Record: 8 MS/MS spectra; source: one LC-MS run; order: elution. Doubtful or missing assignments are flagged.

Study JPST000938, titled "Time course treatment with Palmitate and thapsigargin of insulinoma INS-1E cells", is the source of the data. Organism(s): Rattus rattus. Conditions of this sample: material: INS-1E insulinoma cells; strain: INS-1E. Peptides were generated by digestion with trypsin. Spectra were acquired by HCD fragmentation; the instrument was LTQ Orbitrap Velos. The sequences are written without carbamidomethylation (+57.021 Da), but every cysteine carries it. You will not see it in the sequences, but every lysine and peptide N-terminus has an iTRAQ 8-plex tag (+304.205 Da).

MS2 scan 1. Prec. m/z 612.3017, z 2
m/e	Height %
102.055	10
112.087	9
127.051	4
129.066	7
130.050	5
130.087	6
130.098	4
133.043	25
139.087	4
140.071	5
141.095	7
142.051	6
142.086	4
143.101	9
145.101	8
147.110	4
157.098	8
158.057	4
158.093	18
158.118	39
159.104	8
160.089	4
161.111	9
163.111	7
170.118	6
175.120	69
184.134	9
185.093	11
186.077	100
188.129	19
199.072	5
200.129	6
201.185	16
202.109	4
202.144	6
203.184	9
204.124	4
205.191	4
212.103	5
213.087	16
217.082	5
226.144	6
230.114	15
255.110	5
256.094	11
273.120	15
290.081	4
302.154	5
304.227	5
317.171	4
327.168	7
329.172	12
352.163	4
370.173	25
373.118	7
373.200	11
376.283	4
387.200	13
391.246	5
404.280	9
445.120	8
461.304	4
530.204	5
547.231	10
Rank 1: VGSECPDR (90%)
Precursor mass error: -2.5 ppm
Matched peaks:
m/z 175.120: y1
m/z 133.043: C(cam) immonium
m/z 370.173: y3-NH3
m/z 158.093: y1-NH3
m/z 273.120: y2-NH3
m/z 387.200: y3
m/z 547.231: y4
m/z 102.055: E immonium
m/z 112.087: R-NH3 immonium
m/z 404.280: b1
m/z 373.118: int(CPD)
m/z 530.204: y4-NH3
m/z 461.304: b2
m/z 376.283: a1

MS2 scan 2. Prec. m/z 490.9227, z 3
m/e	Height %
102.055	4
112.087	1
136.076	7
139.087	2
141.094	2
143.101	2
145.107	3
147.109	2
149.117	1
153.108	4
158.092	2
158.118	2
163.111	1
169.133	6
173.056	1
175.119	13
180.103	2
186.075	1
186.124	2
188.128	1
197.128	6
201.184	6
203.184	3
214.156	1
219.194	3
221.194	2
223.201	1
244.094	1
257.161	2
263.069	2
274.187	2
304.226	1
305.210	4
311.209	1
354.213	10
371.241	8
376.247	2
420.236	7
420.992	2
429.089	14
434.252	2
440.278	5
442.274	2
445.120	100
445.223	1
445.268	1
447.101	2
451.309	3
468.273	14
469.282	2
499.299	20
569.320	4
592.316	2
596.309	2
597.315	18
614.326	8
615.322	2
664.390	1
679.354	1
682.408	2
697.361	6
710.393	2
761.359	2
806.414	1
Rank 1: YEIM[Oxidation]DGAPVR (99%)
Precursor mass error: -1.9 ppm
Matched peaks:
m/z 499.299: y5
m/z 597.315: b2
m/z 468.273: b1
m/z 175.119: y1
m/z 354.213: y3-NH3
m/z 371.241: y3
m/z 614.326: y6
m/z 136.076: Y immonium
m/z 697.361: y7-CH4SO
m/z 440.278: a1
m/z 305.210: cleaved tag
m/z 569.320: a2
m/z 102.055: E immonium
m/z 274.187: y2
m/z 158.092: y1-NH3
m/z 186.124: y3 2+
m/z 257.161: y2-NH3
m/z 682.408: a3
m/z 442.274: y4
m/z 469.282: b1 iso1
m/z 615.322: y6 iso1
m/z 761.359: y7
m/z 596.309: y6-H2O
m/z 112.087: R-NH3 immonium
m/z 244.094: int(DGA)

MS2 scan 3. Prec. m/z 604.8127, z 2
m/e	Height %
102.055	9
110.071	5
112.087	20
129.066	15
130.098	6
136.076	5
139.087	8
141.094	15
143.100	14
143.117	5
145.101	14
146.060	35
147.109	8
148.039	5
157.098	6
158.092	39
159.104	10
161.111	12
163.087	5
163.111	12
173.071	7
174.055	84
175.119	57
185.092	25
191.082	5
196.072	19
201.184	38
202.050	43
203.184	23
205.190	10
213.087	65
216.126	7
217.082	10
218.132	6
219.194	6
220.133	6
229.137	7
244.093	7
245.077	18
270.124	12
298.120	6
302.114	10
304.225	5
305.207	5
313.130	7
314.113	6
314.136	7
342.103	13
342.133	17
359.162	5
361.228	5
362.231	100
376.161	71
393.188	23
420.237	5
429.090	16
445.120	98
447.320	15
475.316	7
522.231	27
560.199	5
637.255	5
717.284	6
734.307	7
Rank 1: no reliable match

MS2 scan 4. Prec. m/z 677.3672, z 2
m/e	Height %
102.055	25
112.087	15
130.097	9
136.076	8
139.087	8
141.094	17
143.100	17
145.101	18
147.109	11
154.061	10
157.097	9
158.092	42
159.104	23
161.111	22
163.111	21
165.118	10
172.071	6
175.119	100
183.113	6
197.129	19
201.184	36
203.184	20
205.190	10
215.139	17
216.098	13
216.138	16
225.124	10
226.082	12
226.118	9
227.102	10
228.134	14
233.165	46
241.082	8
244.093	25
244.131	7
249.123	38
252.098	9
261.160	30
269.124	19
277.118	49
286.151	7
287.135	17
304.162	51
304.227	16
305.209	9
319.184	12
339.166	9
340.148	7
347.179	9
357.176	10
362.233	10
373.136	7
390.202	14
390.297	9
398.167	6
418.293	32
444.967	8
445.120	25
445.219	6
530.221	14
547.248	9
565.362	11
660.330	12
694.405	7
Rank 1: IFEINEER (99%)
Precursor mass error: -3.3 ppm
Matched peaks:
m/z 175.119: y1
m/z 304.162: y2
m/z 158.092: y1-NH3
m/z 418.293: b1
m/z 102.055: E immonium
m/z 287.135: y2-NH3
m/z 112.087: R-NH3 immonium
m/z 530.221: y4-NH3
m/z 390.202: int(FEI)
m/z 660.330: y5
m/z 565.362: b2
m/z 357.176: int(EIN)
m/z 305.209: cleaved tag
m/z 547.248: y4
m/z 390.297: a1
m/z 339.166: int(EIN-H2O)
m/z 286.151: y2-H2O
m/z 373.136: int(NEE)
m/z 694.405: b3

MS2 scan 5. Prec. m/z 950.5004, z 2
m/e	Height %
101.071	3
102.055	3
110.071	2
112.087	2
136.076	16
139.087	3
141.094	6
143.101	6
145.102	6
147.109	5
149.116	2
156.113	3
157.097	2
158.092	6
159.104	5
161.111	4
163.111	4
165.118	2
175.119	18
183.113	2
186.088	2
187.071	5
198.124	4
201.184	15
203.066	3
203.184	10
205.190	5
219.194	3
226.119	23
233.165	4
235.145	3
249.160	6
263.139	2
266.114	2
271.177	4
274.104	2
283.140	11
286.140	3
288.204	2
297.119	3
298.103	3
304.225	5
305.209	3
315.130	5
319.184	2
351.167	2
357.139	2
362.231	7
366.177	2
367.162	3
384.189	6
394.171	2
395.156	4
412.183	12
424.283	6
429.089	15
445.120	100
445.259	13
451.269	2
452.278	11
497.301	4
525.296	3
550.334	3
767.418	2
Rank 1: FISDATPQGEVYLR (75%); else something else (25%)
Matched peaks:
m/z 175.119: y1
m/z 136.076: Y immonium
m/z 452.278: b1
m/z 158.092: y1-NH3
m/z 424.283: a1
m/z 271.177: y2-NH3
m/z 550.334: y4
m/z 305.209: cleaved tag
m/z 102.055: E immonium
m/z 101.071: Q immonium
m/z 767.418: b4
m/z 112.087: R-NH3 immonium
m/z 288.204: y2
m/z 451.269: y3

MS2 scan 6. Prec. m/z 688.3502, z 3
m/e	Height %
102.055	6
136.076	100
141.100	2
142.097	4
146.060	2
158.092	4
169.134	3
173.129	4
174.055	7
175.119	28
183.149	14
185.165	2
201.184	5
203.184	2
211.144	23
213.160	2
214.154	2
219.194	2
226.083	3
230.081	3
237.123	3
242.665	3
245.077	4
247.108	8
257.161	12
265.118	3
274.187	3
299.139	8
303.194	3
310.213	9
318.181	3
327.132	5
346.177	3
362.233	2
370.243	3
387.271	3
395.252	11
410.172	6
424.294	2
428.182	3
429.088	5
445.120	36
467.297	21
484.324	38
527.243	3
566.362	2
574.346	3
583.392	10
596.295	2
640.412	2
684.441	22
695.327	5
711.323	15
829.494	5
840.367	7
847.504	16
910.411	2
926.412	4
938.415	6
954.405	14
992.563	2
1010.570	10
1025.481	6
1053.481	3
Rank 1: unassigned

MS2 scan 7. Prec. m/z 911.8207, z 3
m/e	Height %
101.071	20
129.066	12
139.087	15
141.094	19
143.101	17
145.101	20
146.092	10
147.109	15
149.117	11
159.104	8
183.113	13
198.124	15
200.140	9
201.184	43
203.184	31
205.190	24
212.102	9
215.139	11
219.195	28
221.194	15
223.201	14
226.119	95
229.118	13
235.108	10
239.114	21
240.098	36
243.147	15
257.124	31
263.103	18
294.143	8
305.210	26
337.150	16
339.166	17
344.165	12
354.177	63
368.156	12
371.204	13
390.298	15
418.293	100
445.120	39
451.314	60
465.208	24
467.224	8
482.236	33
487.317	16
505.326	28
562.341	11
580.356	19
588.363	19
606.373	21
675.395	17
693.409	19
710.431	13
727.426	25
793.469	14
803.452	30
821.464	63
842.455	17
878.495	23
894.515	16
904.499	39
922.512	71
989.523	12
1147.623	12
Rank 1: LSTSQTPQQQVELFDFEK (99%)
Precursor mass error: -2.9 ppm
Matched peaks:
m/z 418.293: b1
m/z 922.512: b6
m/z 821.464: b5
m/z 354.177: int(PQQ)
m/z 451.314: y1
m/z 904.499: b6-H2O
m/z 482.236: int(PQQQ)
m/z 803.452: b5-H2O
m/z 505.326: b2
m/z 305.210: cleaved tag
m/z 727.426: y3
m/z 606.373: b3
m/z 101.071: Q immonium
m/z 580.356: y2
m/z 588.363: b3-H2O
m/z 693.409: b4
m/z 675.395: b4-H2O
m/z 842.455: y4
m/z 487.317: b2-H2O
m/z 894.515: a6
m/z 390.298: a1
m/z 793.469: a5
m/z 1147.623: b8
m/z 989.523: y5
m/z 562.341: y2-H2O

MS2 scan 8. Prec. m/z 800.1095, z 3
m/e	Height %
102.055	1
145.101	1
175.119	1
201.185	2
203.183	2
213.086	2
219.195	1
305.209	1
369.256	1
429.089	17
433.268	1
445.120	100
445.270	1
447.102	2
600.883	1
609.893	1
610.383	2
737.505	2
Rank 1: unknown